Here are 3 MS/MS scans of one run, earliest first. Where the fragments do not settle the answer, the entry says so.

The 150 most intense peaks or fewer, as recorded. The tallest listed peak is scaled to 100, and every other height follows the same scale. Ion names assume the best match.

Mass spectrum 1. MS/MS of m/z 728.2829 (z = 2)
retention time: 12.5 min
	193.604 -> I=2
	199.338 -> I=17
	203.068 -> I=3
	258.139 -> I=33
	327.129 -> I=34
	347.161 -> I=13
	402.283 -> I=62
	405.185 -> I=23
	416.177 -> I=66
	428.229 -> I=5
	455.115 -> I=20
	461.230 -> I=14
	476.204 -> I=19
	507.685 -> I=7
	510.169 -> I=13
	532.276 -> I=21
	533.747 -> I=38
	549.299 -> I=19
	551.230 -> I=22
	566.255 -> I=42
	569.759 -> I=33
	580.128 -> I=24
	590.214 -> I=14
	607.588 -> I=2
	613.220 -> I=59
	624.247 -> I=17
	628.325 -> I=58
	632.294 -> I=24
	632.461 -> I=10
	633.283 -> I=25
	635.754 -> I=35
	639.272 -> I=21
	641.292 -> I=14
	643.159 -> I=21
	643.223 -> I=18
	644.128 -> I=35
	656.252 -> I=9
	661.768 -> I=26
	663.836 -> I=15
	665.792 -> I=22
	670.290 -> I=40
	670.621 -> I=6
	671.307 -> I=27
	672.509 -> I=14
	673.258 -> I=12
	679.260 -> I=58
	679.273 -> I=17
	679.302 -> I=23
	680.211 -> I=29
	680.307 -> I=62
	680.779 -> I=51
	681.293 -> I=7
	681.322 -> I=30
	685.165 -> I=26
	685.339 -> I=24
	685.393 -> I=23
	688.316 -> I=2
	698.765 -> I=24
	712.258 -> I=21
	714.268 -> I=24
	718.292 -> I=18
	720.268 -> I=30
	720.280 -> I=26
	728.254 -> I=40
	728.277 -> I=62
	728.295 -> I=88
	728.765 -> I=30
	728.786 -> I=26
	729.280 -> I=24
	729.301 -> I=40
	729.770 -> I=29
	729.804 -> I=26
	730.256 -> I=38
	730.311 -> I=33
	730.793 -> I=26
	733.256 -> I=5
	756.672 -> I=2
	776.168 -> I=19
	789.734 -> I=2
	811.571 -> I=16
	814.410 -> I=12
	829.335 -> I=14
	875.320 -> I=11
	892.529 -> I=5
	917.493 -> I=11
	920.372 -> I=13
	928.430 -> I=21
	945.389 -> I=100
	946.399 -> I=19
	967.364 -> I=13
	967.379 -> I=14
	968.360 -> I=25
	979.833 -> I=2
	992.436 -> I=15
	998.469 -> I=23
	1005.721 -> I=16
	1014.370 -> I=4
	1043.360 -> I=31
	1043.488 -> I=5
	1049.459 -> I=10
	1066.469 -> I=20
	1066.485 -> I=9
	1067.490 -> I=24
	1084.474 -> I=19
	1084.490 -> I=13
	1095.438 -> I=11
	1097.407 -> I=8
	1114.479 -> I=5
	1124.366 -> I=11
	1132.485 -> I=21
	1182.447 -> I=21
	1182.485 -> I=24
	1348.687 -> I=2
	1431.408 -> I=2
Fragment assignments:
* 628.325 = y6
* 685.339 = y7 +G
* 928.430 = y9 +DQ
* 1095.438 = y10 +S[+79.9663]
* 1182.485 = y11 +S
* 203.068 = b2 +SD
* 643.159 = b6
* 258.139 = y2-H2O
* 1084.490 = y11-H3PO4
* 730.256 = b8-H3PO4
* 679.302 = parent-H3PO4²⁺
Leading candidate: SDASS[+79.9663]DQGPASPEK
Estimated probability: 0.80
Other contenders: SDAS[+79.9663]SDQGPASPEK (0.10)
Localization is not certain.

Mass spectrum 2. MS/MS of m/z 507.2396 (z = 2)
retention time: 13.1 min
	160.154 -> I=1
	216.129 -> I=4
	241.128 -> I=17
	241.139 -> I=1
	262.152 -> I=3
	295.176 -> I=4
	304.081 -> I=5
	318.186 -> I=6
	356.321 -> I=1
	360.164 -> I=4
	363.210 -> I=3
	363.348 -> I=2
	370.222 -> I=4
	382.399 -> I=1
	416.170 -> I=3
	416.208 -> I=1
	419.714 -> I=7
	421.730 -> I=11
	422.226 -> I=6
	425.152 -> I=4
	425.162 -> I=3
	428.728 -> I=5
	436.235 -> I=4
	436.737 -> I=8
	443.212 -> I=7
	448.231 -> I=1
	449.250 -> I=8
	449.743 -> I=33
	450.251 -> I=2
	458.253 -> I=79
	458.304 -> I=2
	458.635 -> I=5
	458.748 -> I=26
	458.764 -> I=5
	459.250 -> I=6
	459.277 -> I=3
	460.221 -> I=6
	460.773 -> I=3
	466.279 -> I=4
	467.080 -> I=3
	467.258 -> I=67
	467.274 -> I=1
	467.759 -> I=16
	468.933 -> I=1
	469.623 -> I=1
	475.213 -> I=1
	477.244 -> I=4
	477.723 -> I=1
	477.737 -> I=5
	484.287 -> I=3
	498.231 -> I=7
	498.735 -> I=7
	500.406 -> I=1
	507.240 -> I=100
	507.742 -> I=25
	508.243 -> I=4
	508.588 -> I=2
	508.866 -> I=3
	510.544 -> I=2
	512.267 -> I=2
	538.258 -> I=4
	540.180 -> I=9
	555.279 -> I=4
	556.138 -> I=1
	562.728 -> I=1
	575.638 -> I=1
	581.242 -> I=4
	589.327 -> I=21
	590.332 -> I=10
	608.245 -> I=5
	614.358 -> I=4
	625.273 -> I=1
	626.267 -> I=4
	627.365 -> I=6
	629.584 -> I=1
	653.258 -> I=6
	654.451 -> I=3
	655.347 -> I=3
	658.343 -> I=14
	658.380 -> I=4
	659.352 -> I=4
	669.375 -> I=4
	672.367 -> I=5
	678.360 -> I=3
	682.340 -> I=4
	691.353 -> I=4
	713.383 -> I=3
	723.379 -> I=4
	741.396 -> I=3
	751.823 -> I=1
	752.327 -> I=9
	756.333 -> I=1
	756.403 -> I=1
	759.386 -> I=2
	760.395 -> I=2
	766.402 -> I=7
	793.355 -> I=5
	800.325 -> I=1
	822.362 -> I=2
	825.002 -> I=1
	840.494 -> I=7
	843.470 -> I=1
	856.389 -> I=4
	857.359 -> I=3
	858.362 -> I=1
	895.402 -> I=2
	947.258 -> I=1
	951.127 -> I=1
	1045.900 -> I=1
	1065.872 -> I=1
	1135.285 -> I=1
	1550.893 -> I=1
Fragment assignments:
* 262.152 = y2 +SR
* 589.327 = y5 +DIV
* 756.333 = y6 +S[+79.9663]
* 425.152 = b3 +TRS[+79.9663]
* 540.180 = b4 +D
* 653.258 = b5 +I
* 752.327 = b6 +V
* 658.343 = y6-H3PO4
* 895.402 = y7-NH3
* 241.128 = b2-NH3
* 555.279 = b5-H3PO4
* 741.396 = b7-H3PO4
* 458.253 = parent-H3PO4²⁺
* 498.231 = parent-H2O²⁺
* 498.735 = parent-NH3²⁺
* 507.240 = parent²⁺
* 507.742 = parent²⁺+i
* 508.243 = parent²⁺+2i
* 590.332 = y5+i
* 659.352 = y6-H3PO4+i
Leading candidate: TRS[+79.9663]DIVSR
Estimated probability: 0.99
Other contenders: none in contention
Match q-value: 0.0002

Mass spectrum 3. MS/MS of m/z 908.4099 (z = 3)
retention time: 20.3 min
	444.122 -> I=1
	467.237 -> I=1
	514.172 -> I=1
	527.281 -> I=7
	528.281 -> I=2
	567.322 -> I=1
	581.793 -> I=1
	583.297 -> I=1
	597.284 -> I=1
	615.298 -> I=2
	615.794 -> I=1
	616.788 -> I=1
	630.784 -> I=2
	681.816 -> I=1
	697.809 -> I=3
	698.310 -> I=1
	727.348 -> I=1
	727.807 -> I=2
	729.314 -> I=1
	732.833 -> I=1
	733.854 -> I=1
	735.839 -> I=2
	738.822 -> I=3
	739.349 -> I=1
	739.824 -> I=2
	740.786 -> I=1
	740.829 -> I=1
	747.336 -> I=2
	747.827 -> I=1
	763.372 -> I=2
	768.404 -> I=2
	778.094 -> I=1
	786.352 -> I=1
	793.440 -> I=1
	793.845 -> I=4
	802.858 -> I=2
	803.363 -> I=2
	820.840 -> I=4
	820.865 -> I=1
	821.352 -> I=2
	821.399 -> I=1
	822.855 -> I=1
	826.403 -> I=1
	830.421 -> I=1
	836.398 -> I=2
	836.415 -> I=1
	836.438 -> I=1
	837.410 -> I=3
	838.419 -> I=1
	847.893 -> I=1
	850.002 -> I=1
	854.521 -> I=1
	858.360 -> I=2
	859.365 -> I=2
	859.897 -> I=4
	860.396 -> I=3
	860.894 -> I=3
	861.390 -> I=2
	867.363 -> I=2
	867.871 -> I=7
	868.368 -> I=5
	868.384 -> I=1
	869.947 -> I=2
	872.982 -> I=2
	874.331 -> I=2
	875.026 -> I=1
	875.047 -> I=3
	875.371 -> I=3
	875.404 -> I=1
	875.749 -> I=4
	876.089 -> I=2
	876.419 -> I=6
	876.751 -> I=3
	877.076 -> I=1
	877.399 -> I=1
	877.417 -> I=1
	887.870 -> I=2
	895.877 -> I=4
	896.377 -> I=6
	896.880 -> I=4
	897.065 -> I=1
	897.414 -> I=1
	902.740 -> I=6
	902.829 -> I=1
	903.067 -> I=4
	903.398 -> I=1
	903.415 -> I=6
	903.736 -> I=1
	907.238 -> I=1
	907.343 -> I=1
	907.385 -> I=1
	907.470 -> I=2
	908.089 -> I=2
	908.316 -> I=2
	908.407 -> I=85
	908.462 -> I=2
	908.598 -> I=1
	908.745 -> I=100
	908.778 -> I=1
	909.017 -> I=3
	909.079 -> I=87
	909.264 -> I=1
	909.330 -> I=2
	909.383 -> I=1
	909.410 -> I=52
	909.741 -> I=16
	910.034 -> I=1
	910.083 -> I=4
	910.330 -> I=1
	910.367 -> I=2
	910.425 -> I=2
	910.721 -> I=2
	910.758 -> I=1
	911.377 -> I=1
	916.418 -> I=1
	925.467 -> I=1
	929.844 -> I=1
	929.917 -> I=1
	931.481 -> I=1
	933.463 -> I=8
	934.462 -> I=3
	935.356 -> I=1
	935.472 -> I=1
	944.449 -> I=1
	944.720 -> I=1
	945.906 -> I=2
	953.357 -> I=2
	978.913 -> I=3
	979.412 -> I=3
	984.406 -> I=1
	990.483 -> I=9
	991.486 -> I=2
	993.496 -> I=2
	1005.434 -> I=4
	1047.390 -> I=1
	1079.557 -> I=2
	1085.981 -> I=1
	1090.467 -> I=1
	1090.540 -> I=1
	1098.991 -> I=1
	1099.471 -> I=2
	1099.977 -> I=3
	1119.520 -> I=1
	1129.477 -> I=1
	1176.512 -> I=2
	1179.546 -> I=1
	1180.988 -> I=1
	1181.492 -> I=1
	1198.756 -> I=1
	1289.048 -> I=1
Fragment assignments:
* 527.281 = y5
* 739.349 = y7 +PD
* 836.415 = y8 +P
* 933.463 = y9 +P
* 467.237 = y9²⁺
* 990.483 = y10 +G
* 1119.520 = y11 +E
* 681.816 = y13²⁺ +DQ
* 859.897 = y17²⁺
* 978.913 = y19²⁺ +GT[+79.9663]
* 1129.477 = y22²⁺ +TAE
* 567.322 = b5
* 1005.434 = b9
* 630.784 = b12²⁺ +PGT
* 738.822 = b14²⁺ +TD
* 802.858 = b15²⁺ +Q
* 867.363 = b16²⁺ +E
* 895.877 = b17²⁺ +G
* 1098.991 = b21²⁺
* 1289.048 = b25²⁺
* 615.298 = y12-H2O²⁺
* 929.917 = y19-H3PO4²⁺
* 581.793 = b12-H3PO4²⁺
* 793.845 = b15-H2O²⁺
* 858.360 = b16-H2O²⁺
* 984.406 = b19-NH3²⁺
* 1090.467 = b21-NH3²⁺
* 875.749 = parent-H3PO4³⁺
* 902.740 = parent-NH3³⁺
* 908.407 = parent³⁺
* 528.281 = y5+i
* 803.363 = b15²⁺+i
* 860.396 = y17²⁺+i
* 860.894 = y17²⁺+2i
* 861.390 = y17²⁺+3i
* 876.089 = parent-H3PO4³⁺+i
* 896.377 = b17²⁺+i
* 896.880 = b17²⁺+2i
* 903.067 = parent-NH3³⁺+i
* 903.398 = parent-NH3³⁺+2i
* 903.736 = parent-NH3³⁺+3i
* 908.745 = parent³⁺+i
* 909.079 = parent³⁺+2i
* 934.462 = y9+i
* 935.472 = y9+2i
* 979.412 = y19²⁺+i
* 991.486 = y10+i
Leading candidate: KHVTTAEGT[+79.9663]PGTTDQEGPPPDGPPEK
Estimated probability: 0.80
Other contenders: KHVTT[+79.9663]AEGTPGTTDQEGPPPDGPPEK (0.05); KHVT[+79.9663]TAEGTPGTTDQEGPPPDGPPEK (0.05)
Localization is not certain.

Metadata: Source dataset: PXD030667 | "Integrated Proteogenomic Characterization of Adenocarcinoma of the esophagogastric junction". The sample originates from Homo sapiens. Enzymatic digestion was performed using trypsin. Run on autoflex.